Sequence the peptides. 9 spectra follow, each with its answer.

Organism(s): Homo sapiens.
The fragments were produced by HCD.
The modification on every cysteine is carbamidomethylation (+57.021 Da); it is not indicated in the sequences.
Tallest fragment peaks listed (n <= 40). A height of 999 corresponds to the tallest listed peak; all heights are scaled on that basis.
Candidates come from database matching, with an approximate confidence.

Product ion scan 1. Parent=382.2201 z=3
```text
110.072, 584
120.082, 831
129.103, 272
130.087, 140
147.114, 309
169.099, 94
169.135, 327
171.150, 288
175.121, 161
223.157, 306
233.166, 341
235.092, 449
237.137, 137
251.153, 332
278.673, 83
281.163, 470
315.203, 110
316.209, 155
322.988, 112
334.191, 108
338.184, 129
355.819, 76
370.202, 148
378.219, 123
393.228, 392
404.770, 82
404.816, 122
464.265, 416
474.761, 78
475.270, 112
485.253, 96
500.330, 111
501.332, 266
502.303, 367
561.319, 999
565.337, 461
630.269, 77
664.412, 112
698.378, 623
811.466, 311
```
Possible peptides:
#1 PVHIHPAFAR (confident, 99%)
Protein's organism: Homo sapiens | Measured neutral mass: 1143.638 Da | Order not shown by the fragments: P1-V2, F8-A9
Peak annotations:
- y5, 561.319
- F immonium, 120.082
- y6, 698.378
- H immonium, 110.072
- y5^2, 281.163
- y4, 464.265
- y3, 393.228
- internal HI, 251.153
- a2, 169.135
- y7, 811.466
- internal HI-28, 223.157
- y1, 175.121
- internal VH, 237.137
- b3, 334.191
- internal PA, 169.099
- y8^2, 474.761

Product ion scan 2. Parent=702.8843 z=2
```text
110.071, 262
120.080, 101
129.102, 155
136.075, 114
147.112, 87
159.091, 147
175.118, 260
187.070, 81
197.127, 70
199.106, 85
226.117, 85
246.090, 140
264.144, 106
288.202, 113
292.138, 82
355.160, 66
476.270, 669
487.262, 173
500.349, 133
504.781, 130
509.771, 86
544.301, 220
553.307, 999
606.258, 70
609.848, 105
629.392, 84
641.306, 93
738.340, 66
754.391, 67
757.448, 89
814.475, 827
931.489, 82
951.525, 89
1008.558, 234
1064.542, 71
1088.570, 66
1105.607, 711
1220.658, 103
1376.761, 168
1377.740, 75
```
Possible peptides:
#1 ADIPGHGQEVLIR (confident, 99%)
Protein's organism: Homo sapiens | Measured neutral mass: 1403.754 Da | Order not shown by the fragments: A1-D2, V10-L11
Peak annotations:
- y10^2, 553.307
- y7, 814.475
- y10, 1105.607
- y8^2, 476.270
- H immonium, 110.071
- y1, 175.118
- y9, 1008.558
- y10-18^2, 544.301
- y4, 500.349
- y9^2, 504.781
- y2, 288.202
- y11^2, 609.848
- y8, 951.525
- y6, 757.448
- y5, 629.392
- internal PGH, 292.138
- b2, 187.070
- internal PGHGQE, 606.258
- y10-17, 1088.570

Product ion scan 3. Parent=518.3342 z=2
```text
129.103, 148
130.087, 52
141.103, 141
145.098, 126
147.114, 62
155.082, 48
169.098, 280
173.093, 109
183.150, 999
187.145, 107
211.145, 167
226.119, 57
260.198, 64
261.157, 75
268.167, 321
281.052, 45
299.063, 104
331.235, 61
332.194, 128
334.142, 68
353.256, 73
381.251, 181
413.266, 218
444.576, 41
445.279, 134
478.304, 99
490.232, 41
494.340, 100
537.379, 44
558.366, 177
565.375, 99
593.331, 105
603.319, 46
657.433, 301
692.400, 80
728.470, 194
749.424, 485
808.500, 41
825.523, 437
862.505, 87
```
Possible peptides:
#1 PIPAVLLANK (confident, 99%)
Protein's organism: Homo sapiens | Measured neutral mass: 1034.654 Da | Order not shown by the fragments: P1-I2
Peak annotations:
- a2, 183.150
- y8, 825.523
- internal PAV, 268.167
- y6, 657.433
- internal PA, 169.098
- y8^2, 413.266
- y7, 728.470
- internal IPAV, 381.251
- y5, 558.366
- b2, 211.145
- y1-18, 129.103
- internal PA-28, 141.103
- y4, 445.279
- y3, 332.194
- internal PAVLL, 494.340
- b5, 478.304
- internal PAVLLA, 565.375
- y2, 261.157
- y1, 147.114
- y1-17, 130.087
- y8-17, 808.500
Probable second peptide in the scan: ATIGVDFALK (2+), giving b2 173.093, y2 260.198, y3 331.235, y5 593.331, y6 692.400, y7 749.424, y8 862.505

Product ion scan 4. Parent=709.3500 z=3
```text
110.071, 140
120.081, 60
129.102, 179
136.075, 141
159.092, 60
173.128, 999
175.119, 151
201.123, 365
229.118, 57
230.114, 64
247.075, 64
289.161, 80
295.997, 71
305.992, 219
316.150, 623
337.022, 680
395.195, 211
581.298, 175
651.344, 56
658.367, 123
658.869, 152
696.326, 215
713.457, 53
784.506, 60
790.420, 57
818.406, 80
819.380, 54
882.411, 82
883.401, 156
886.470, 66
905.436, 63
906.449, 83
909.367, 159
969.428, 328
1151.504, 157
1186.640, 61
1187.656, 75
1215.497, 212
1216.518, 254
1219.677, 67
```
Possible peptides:
#1 APFGPIKSIDMSWDSVTM[+15.9949]K (probable, 90%)
Protein's organism: Homo sapiens | Measured neutral mass: 2125.028 Da | Order not shown by the fragments: A1-I9, D10-M11, S15-V16, T17-K19
Peak annotations:
- y8, 969.428
- y6, 696.326
- y10, 1215.497
- y3, 395.195
- y1-18, 129.102
- y5, 581.298
- y10-64, 1151.504
- y7, 882.411
- y7-64, 818.406
- y8-64, 905.436
- F immonium, 120.081
- W immonium, 159.092

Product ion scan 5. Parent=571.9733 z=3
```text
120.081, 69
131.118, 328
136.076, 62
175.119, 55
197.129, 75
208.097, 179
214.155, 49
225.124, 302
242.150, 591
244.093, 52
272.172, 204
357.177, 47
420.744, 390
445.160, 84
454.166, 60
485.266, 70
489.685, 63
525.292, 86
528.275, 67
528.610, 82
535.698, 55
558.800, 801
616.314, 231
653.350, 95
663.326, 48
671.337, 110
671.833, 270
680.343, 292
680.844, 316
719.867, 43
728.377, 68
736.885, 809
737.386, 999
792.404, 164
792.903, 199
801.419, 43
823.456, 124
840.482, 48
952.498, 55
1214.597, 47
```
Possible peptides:
#1 LQIQDFEGLQNRPR (confident, 99%)
Protein's organism: Homo sapiens | Measured neutral mass: 1712.898 Da | Order not shown by the fragments: L1-Q2, G8-R12
Peak annotations:
- y12^2 13C, 737.386
- y12^2, 736.885
- y9^2, 558.800
- b2, 242.150
- y7^2, 420.744
- y11^2 13C, 680.844
- b2-17, 225.124
- y11^2, 680.343
- y11-17^2, 671.833
- y10^2, 616.314
- y2, 272.172
- y13-17^2 13C, 792.903
- y13-17^2, 792.404
- y7-17, 823.456
- y11-18^2, 671.337
- y5-17, 653.350
- y4-17, 525.292
- y8^2, 485.266
- F immonium, 120.081
- y12-17^2, 728.377
- y8-17, 952.498
- y1, 175.119
- internal QD, 244.093
- a2, 214.155
- y7, 840.482
- internal IQD, 357.177
- y10-17, 1214.597

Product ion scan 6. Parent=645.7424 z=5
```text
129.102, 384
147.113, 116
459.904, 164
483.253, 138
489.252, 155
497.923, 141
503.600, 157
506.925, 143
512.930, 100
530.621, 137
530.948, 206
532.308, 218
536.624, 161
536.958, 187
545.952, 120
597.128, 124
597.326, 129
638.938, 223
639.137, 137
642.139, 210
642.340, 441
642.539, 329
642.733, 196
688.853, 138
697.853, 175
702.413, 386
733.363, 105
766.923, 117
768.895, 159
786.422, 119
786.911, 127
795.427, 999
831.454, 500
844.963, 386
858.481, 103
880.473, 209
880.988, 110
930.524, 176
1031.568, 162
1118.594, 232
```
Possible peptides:
#1 ENHSGKLGATAEKAAAVGTANKSTVEGIQASVK (probable, 90%)
Protein's organism: Homo sapiens | Measured neutral mass: 3223.676 Da | Order not shown by the fragments: E1-N2, H3-A14, T19-K22, G27-I28, Q29-V32
Peak annotations:
- y16^2, 795.427
- y8, 831.454
- precursor-17^5, 642.340
- y17^2, 844.963
- y7, 702.413
- y1-18, 129.102
- precursor-17^5 13C, 642.539
- y11, 1118.594
- y5, 532.308
- precursor-18^5, 642.139
- y18^2, 880.473
- y9, 930.524
- b14^2, 697.853
- y10, 1031.568
- b16^2, 768.895
- b15^3, 489.252
- b14-18^2, 688.853
- y16^3, 530.621
- y31^5 13C, 597.326
- y16-17^2, 786.911
- y31^5, 597.128
- b17^3, 545.952
- y16-18^2, 786.422
- y15^2, 766.923
- y1, 147.113
- b16^3, 512.930

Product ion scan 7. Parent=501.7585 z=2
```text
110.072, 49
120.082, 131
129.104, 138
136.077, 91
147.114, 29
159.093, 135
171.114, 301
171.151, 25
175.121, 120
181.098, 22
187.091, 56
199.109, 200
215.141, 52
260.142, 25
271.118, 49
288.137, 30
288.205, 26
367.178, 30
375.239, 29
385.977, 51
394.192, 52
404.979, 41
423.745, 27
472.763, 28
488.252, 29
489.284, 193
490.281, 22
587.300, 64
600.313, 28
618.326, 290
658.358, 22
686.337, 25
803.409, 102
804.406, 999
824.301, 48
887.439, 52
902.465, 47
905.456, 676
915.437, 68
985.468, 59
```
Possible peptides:
#1 PTWQ[+0.9840]NSIR (confident, 98%)
Protein's organism: Homo sapiens | Measured neutral mass: 1001.502 Da | Order not shown by the fragments: none
Peak annotations:
- y6, 804.406
- y7, 905.456
- a2, 171.114
- y5, 618.326
- b2, 199.109
- y4, 489.284
- W immonium, 159.093
- y1, 175.121
- y7-18, 887.439
- y6-17^2, 394.192
- b3-18, 367.178
- internal TW, 288.137
- y3, 375.239
- y5-18, 600.313
- y2, 288.205
- internal TW-28, 260.142
- b2-18, 181.098

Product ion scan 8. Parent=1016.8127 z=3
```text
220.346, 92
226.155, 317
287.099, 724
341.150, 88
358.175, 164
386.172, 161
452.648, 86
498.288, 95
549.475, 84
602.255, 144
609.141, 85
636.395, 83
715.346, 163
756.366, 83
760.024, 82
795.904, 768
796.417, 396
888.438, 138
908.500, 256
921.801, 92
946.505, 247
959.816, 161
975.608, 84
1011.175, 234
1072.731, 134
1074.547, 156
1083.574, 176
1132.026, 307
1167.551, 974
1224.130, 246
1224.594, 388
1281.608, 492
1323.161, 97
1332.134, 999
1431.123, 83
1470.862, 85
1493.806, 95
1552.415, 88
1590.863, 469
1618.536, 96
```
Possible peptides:
#1 GNDVTDIADDGCPKPPEIAHGYVEHSVR (probable, 90%)
Protein's organism: Homo sapiens | Measured neutral mass: 3047.416 Da | Order not shown by the fragments: G1-D3, D6-I7, D9-K14, P15-E24, H25-R28
Peak annotations:
- y24^2, 1332.134
- y21^2, 1167.551
- y14^2, 795.904
- b3, 287.099
- y23^2, 1281.608
- internal PK, 226.155
- y20^2, 1132.026
- a4, 358.175
- b4, 386.172
- y4, 498.288

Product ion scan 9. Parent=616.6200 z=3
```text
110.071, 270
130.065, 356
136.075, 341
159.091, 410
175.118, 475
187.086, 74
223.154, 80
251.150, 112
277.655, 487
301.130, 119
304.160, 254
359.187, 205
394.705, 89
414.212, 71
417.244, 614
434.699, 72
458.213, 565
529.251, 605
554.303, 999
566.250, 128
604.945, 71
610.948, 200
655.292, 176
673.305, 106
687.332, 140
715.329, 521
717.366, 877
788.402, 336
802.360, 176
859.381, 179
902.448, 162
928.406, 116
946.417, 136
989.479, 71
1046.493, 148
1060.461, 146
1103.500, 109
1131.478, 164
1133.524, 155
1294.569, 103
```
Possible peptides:
#1 RWDAWSGSNAYHIER (confident, 99%)
Protein's organism: Homo sapiens | Measured neutral mass: 1846.838 Da | Order not shown by the fragments: R1-D3
Peak annotations:
- y4, 554.303
- y5, 717.366
- y3, 417.244
- b4, 529.251
- b3, 458.213
- b5, 715.329
- y4^2, 277.655
- y1, 175.118
- W immonium, 159.091
- Y immonium, 136.075
- y6, 788.402
- H immonium, 110.071
- y2, 304.160
- y5^2, 359.187
- precursor-17^3, 610.948
- b7, 859.381
- b6, 802.360
- y7, 902.448
- y10, 1133.524
- y9, 1046.493
- b9, 1060.461
- a5, 687.332
- b8, 946.417
- b10^2, 566.250
- internal YH, 301.130
- b8-18, 928.406
- internal HI, 251.150
- y6^2, 394.705
- internal HI-28, 223.154
- y8, 989.479
- internal YHI, 414.212